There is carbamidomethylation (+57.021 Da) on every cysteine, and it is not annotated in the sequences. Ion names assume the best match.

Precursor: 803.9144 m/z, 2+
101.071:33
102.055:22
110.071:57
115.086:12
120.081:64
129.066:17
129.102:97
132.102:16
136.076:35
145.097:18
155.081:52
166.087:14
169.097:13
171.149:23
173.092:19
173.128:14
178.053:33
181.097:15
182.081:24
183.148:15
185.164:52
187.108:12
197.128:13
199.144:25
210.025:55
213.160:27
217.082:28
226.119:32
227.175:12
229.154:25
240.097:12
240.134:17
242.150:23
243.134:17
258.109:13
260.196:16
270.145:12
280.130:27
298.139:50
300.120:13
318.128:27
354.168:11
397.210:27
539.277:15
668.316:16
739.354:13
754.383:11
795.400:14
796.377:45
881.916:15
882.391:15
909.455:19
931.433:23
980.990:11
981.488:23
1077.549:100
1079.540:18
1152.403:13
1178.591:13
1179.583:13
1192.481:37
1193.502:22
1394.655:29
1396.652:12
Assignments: y1 at 182.081, y5 at 668.316, y6 at 739.354, y7 at 796.377, y8 at 909.455, y10 at 1077.549, y10 2+ at 539.277, y11 at 1178.591, y13 at 1394.655, b2 at 213.160, a2 at 185.164, prec-NH3 2+ at 795.400, ALG internal at 242.150, TPA internal at 270.145, SET-H2O internal at 300.120, SET internal at 318.128, imm(E) at 102.055, imm(Y) at 136.076
Leading candidate: LVSETPALGAGCRLY
Confidence: 0.99
Formula: C70H115N19O22S
Theoretical neutral mass: 1605.8185 Da
Mass error: -2.6 ppm
Share of listed intensity explained: 31%
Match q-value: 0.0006
Measured neutral mass: 1605.814 Da

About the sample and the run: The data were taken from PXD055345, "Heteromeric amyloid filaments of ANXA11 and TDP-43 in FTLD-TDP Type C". The sample is from Homo sapiens. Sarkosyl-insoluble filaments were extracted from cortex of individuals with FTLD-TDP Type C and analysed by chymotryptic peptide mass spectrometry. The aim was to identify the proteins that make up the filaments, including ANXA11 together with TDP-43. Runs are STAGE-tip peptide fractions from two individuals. Proteins were subjected to digestion with chymotrypsin. MS/MS on Q Exactive Plus, fragmentation by HCD.